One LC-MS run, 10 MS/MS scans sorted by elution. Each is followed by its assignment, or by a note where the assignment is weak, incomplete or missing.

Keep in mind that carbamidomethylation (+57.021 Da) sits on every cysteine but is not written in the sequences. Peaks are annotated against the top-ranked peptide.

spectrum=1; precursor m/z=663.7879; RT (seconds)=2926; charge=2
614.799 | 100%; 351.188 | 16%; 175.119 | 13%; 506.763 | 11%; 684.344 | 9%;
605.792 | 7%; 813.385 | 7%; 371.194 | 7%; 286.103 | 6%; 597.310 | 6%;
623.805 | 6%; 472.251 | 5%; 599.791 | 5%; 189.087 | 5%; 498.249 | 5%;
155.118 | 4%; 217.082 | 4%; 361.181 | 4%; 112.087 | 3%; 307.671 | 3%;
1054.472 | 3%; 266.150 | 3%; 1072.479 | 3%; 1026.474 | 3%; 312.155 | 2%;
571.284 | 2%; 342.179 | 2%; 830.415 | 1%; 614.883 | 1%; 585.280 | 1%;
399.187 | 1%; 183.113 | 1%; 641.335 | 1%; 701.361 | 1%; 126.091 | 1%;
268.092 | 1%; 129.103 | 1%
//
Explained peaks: 614.799 (precursor-H3PO4++); 351.188 (y6++); 175.119 (y1); 506.763 (y9-H3PO4++); 684.344 (y6-NH3); 813.385 (y7-NH3); 286.103 (b3-H3PO4); 597.310 (y5-NH3); 472.251 (y8++); 189.087 (a2); 217.082 (b2); 361.181 (y3); 112.087 (imm(R-NH3)); 307.671 (y5++); 1054.472 (b10-H3PO4); 571.284 (y10-H3PO4++); 342.179 (y6-H2O++); 830.415 (y7); 399.187 (b4-H3PO4); 701.361 (y6)
Top candidate: SES[Phospho]LESPRGER (99%)

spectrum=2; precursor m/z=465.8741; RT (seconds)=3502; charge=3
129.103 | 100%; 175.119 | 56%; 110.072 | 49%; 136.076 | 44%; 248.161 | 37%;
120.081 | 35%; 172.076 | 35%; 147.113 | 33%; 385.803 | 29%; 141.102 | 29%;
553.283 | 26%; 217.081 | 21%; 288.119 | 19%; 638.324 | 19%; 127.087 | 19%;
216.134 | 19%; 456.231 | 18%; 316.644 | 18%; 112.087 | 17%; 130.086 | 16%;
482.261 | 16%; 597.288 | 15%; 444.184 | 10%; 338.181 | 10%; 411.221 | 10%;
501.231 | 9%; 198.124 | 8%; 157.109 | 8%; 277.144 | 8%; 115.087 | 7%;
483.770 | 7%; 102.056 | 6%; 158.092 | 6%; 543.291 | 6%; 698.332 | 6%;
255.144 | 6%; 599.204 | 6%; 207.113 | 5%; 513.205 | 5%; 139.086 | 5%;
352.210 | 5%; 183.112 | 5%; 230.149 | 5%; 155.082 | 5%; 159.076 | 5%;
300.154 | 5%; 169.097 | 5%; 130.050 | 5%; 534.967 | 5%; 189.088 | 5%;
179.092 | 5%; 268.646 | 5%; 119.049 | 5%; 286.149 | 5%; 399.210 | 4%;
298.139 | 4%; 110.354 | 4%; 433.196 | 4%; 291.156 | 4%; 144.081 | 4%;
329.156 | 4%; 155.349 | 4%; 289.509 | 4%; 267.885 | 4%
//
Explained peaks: 129.103 (y1-H2O); 136.076 (imm(Y)); 248.161 (y2); 147.113 (y1); 288.119 (int TDA); 216.134 (b2); 130.086 (y1-NH3); 482.261 (y4); 597.288 (y5); 411.221 (y3); 501.231 (b5-H3PO4); 198.124 (b2-H2O); 102.056 (imm(E)); 698.332 (y6); 599.204 (b5); 230.149 (y2-H2O); 399.210 (y7++)
Top candidate: SKS[Phospho]SEVTDAYTK (50%) or SKSS[Phospho]EVTDAYTK (40%) or S[Phospho]KSSEVTDAYTK (5%)
These differ only in where the modification sits.

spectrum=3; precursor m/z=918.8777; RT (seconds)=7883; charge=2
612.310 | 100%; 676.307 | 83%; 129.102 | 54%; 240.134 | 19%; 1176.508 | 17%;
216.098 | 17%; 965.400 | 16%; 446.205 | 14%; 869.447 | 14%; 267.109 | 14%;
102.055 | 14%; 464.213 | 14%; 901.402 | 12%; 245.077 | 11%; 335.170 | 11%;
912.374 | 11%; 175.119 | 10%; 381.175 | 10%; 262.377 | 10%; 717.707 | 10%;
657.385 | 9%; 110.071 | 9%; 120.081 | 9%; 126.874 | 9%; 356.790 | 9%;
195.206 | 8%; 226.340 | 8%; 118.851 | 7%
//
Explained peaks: 612.310 (y5-CH4SO); 676.307 (y5); 216.098 (b2); 965.400 (y8); 102.055 (imm(E)); 901.402 (y8-CH4SO); 175.119 (y1); 120.081 (imm(F))
Top candidate: QSSLT[Phospho]FQSSDPEQM[Oxidation]R (65%) or QSS[Phospho]LTFQSSDPEQM[Oxidation]R (20%)
These differ only in where the modification sits.

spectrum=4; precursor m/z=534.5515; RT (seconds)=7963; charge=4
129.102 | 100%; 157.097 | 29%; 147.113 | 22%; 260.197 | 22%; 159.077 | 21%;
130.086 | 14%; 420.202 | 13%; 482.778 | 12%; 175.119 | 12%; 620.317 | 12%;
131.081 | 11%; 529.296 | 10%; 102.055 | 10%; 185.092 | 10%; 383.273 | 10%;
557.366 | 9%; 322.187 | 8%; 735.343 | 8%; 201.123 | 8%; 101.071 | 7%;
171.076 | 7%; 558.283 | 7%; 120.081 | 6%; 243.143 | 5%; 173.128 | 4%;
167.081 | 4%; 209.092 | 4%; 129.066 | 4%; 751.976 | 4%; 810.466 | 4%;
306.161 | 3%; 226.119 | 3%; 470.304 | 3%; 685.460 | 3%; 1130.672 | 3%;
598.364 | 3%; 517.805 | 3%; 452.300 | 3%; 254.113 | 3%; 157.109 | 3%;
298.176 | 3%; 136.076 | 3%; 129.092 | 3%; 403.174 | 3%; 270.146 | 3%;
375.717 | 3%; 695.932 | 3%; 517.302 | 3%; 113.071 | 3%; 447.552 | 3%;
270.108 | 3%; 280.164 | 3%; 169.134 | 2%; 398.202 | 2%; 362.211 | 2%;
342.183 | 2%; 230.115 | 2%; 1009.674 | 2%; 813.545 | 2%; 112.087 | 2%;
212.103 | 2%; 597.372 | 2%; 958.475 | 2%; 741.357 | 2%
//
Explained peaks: 129.102 (y1-H2O); 147.113 (y1); 260.197 (y2); 159.077 (b2); 130.086 (y1-NH3); 131.081 (a2); 557.366 (y5); 685.460 (y6); 298.176 (int PSL); 280.164 (int PSL-H2O); 230.115 (b3); 1009.674 (y9); 212.103 (b3-H2O)
Top candidate: TGASSLLNKSS[Phospho]PVKKPSLLK (50%) or TGASSLLNKS[Phospho]SPVKKPSLLK (15%) or TGASS[Phospho]LLNKSSPVKKPSLLK (15%) or TGAS[Phospho]SLLNKSSPVKKPSLLK (10%)
These differ only in where the modification sits.

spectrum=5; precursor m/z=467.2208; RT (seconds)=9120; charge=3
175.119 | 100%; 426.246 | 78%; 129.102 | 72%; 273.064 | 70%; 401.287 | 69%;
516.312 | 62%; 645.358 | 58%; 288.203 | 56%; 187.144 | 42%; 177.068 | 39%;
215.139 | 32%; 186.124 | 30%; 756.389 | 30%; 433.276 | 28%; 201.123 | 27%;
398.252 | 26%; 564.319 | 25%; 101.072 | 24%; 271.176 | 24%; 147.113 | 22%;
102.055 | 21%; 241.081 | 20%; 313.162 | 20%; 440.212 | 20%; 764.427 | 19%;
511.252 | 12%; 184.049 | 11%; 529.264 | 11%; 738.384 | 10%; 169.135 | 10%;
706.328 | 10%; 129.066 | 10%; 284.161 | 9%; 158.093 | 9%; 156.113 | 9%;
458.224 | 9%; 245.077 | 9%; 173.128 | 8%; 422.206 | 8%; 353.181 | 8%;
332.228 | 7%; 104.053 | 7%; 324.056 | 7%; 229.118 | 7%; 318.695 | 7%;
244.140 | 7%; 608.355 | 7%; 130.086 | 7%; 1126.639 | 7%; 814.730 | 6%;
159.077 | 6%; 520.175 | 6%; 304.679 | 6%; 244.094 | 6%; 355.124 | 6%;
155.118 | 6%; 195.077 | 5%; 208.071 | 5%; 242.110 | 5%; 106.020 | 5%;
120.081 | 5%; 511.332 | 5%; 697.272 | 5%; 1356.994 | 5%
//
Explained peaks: 175.119 (y1); 401.287 (y3); 516.312 (y4); 645.358 (y5); 288.203 (y2); 187.144 (a2); 215.139 (b2); 756.389 (y6-NH3); 101.072 (imm(Q)); 271.176 (y2-NH3); 102.055 (imm(E)); 529.264 (b6-H3PO4); 284.161 (b3-H3PO4); 158.093 (y1-NH3); 458.224 (b5-H3PO4)
Top candidate: TLS[Phospho]SSAQEDIIR (50%) or TLSSS[Phospho]AQEDIIR (25%) or TLSS[Phospho]SAQEDIIR (20%)
These differ only in where the modification sits.

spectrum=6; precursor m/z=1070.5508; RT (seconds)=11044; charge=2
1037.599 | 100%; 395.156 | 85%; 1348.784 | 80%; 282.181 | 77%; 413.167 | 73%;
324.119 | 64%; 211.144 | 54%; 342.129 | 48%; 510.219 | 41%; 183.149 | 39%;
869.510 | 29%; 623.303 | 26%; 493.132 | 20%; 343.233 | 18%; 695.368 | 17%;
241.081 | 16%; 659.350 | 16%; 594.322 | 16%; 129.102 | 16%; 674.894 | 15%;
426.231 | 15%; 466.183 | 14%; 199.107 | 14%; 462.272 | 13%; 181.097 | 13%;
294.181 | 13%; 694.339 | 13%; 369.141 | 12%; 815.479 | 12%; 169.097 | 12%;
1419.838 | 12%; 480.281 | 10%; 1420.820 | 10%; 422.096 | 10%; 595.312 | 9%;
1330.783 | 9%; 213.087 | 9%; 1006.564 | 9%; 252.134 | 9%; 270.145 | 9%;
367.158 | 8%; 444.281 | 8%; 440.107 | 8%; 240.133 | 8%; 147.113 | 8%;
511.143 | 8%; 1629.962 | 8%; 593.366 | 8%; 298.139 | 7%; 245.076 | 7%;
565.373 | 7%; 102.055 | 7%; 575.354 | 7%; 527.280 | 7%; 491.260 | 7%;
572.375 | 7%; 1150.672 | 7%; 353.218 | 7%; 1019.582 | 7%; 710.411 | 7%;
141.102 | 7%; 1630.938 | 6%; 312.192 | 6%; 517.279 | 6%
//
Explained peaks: 1037.599 (y10); 1348.784 (y13); 282.181 (int APL); 413.167 (b4-H3PO4); 211.144 (int PL); 342.129 (b3-H3PO4); 510.219 (b5-H3PO4); 183.149 (int PL-CO); 869.510 (y8); 623.303 (b6-H3PO4); 493.132 (b4-H2O); 343.233 (y3); 241.081 (b2-H3PO4); 594.322 (int PAPAEK); 129.102 (y1-H2O); 674.894 (y13++); 426.231 (int PAEK); 199.107 (int PT); 181.097 (int PT-H2O); 294.181 (int PTI-H2O); 694.339 (b7-H3PO4); 815.479 (y16++); 169.097 (int AP); 480.281 (int PLAPT); 422.096 (b3-H2O); 1330.783 (y13-H2O); 252.134 (int TAP-H2O); 270.145 (int TAP); 444.281 (y4); 440.107 (b3); 240.133 (int APA); 147.113 (y1); 511.143 (b4); 1629.962 (y16); 593.366 (int PLAPTI); 298.139 (int PAE); 102.055 (imm(E)); 527.280 (int PAEKT); 572.375 (y5); 1150.672 (y11); 353.218 (int APLA); 1019.582 (y10-H2O); 710.411 (y14++); 141.102 (int AP-CO); 312.192 (int PTI)
Top candidate: [Acetyl]-S[Phospho]ETAPLAPTIPAPAEKTPVK (95%)

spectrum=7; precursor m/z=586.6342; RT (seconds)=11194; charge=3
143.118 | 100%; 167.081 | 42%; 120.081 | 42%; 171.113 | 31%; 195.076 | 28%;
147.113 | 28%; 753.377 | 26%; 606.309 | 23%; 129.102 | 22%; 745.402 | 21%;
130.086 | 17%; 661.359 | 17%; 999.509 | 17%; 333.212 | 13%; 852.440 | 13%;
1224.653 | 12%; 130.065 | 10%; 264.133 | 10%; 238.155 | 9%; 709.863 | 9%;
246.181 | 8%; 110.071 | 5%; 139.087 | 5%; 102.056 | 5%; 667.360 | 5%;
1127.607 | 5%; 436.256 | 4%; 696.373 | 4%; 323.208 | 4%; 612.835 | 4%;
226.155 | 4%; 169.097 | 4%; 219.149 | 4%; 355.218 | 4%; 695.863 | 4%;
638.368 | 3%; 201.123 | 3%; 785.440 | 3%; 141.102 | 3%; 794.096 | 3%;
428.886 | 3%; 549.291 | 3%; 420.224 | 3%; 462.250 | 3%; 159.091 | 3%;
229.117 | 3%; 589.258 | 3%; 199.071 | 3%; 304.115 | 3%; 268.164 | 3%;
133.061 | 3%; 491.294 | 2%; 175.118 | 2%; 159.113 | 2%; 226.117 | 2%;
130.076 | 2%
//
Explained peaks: 143.118 (a2); 120.081 (imm(F)); 171.113 (b2); 147.113 (y1); 753.377 (y7); 606.309 (y6); 129.102 (y1-H2O); 745.402 (y14-H3PO4++); 130.086 (y1-NH3); 661.359 (y12++); 999.509 (y9); 333.212 (y3); 852.440 (y8); 1224.653 (y11); 246.181 (y2); 102.056 (imm(E)); 1127.607 (y10); 436.256 (b5-H3PO4); 323.208 (int PPK); 612.835 (y11++); 226.155 (int PK); 695.863 (y13-H3PO4++); 549.291 (y5); 462.250 (y4); 304.115 (int SES)
Top candidate: AVVS[Phospho]PPKFVFGSESVK (99%)

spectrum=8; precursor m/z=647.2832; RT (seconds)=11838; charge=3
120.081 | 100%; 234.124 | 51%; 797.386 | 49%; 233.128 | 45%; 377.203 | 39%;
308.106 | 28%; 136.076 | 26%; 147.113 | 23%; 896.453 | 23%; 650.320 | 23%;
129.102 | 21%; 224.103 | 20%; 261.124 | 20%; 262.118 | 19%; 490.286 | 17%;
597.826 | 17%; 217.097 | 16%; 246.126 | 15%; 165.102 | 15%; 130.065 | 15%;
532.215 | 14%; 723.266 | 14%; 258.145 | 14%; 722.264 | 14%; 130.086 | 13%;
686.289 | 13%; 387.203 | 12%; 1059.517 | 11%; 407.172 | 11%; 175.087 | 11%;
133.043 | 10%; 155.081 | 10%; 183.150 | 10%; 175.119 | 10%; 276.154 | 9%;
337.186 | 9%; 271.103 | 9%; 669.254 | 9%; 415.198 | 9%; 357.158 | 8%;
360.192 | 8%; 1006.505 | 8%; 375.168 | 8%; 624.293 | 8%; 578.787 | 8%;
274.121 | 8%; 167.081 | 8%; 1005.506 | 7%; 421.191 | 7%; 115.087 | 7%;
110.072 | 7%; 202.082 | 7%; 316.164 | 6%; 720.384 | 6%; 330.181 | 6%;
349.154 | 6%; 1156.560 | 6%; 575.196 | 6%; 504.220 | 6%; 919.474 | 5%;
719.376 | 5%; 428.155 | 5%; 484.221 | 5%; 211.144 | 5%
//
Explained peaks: 120.081 (imm(F)); 234.124 (a2); 797.386 (y6); 233.128 (int PY-CO); 377.203 (y3); 308.106 (int FC); 136.076 (imm(Y)); 147.113 (y1); 896.453 (y7); 650.320 (y5); 129.102 (y1-H2O); 261.124 (int PY); 262.118 (b2); 490.286 (y4); 246.126 (int CI-CO); 532.215 (b5-H3PO4); 258.145 (y2-H2O); 130.086 (y1-NH3); 686.289 (b7-H3PO4); 1059.517 (y8); 407.172 (int VFC); 133.043 (imm(C(cam))); 155.081 (int PG); 276.154 (y2); 415.198 (int PGPY); 357.158 (int CIT-H2O); 360.192 (int PYV); 375.168 (int CIT); 578.787 (y9++); 274.121 (int CI); 421.191 (int FCI); 202.082 (int SN); 349.154 (b3); 1156.560 (y9)
Top candidate: NFSNS[Phospho]PGPYVFCITEK (95%)

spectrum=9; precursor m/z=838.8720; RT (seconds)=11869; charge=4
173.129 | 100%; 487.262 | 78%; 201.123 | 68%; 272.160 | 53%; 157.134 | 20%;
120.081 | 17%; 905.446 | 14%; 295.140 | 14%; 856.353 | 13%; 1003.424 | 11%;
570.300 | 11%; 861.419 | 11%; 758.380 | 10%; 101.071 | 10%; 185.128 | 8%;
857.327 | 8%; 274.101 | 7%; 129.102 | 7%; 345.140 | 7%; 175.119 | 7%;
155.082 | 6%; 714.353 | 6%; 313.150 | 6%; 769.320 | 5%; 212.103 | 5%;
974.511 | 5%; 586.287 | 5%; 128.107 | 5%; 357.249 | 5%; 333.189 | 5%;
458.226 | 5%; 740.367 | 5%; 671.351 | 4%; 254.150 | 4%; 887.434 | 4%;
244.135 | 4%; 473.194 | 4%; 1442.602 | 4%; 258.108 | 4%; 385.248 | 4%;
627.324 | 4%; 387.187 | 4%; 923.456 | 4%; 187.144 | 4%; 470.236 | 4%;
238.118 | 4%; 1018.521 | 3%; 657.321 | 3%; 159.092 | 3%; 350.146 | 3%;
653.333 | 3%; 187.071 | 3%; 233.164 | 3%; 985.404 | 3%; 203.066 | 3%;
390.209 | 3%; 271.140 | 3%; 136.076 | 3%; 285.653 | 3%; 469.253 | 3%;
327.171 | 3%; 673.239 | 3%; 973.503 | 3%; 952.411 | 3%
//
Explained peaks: 173.129 (a2); 487.262 (y5); 201.123 (b2); 272.160 (b3); 157.134 (int AI-CO); 120.081 (imm(F)); 905.446 (y9-H3PO4); 856.353 (y8); 1003.424 (y9); 570.300 (y6-H3PO4); 758.380 (y8-H3PO4); 101.071 (imm(Q)); 185.128 (int AI); 274.101 (int SDA); 345.140 (int SDAA); 175.119 (y1); 155.082 (int PG); 313.150 (int PGGT); 769.320 (y7); 212.103 (int PGG); 357.249 (a4); 333.189 (y3); 671.351 (y7-H3PO4); 254.150 (b3-H2O); 244.135 (y5++); 258.108 (int DAA); 385.248 (b4); 387.187 (int AISD); 470.236 (y5-NH3); 350.146 (int PHD); 187.071 (int DA); 203.066 (int SD); 390.209 (y4); 271.140 (int AAQ); 136.076 (imm(Y)); 285.653 (y6-H3PO4++); 469.253 (y5-H2O); 673.239 (int PHDYC)
Top candidate: TVAISDAAQLPHDYCTT[Phospho]PGGTLFSTT[Phospho]PGGTR (45%) or TVAIS[Phospho]DAAQLPHDYCTTPGGTLFSTT[Phospho]PGGTR (25%) or TVAISDAAQLPHDYCT[Phospho]TPGGTLFSTT[Phospho]PGGTR (10%)
These differ only in where the modification sits.

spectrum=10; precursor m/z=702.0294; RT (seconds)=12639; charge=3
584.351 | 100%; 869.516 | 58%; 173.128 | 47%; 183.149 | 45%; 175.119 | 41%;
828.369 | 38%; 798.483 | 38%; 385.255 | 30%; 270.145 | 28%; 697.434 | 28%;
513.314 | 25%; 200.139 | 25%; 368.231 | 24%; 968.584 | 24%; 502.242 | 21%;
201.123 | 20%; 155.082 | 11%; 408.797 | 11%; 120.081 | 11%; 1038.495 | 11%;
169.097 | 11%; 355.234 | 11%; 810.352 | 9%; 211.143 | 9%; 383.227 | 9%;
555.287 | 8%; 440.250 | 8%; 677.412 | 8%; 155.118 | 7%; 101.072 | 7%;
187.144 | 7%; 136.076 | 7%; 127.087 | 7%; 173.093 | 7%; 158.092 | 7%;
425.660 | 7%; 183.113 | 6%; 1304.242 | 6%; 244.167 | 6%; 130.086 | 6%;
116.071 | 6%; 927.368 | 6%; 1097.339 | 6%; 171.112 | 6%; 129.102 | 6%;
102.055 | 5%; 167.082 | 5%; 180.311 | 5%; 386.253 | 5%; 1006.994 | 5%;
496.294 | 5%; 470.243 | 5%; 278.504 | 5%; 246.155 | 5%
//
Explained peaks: 584.351 (y5); 869.516 (y8); 173.128 (a2); 183.149 (int PI-CO); 175.119 (y1); 828.369 (b9-H3PO4); 798.483 (y7); 385.255 (y3); 270.145 (b3-H3PO4); 697.434 (y6); 513.314 (y4); 368.231 (y3-NH3); 968.584 (y9); 201.123 (b2); 155.082 (int GP); 1038.495 (b11-H3PO4); 211.143 (int PI); 383.227 (b4-H3PO4); 440.250 (b5-H3PO4); 101.072 (imm(Q)); 127.087 (int GP-CO); 173.093 (int AT); 158.092 (y1-NH3); 183.113 (b2-H2O); 171.112 (int LG); 102.055 (imm(E))
Top candidate: SIS[Phospho]LGDSEGPIVATLAQPLR (75%) or SISLGDS[Phospho]EGPIVATLAQPLR (15%) or S[Phospho]ISLGDSEGPIVATLAQPLR (5%)
These differ only in where the modification sits.

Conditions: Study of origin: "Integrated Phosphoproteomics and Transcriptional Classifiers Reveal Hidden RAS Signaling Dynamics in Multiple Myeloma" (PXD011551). organism=Homo sapiens. The sample: health: multiple myeloma; strain: MM.1S; extract: phosphopeptide enrichment (Fe3+-IMAC). enzyme=trypsin. Fragment spectra were generated by HCD and measured on Q Exactive Plus.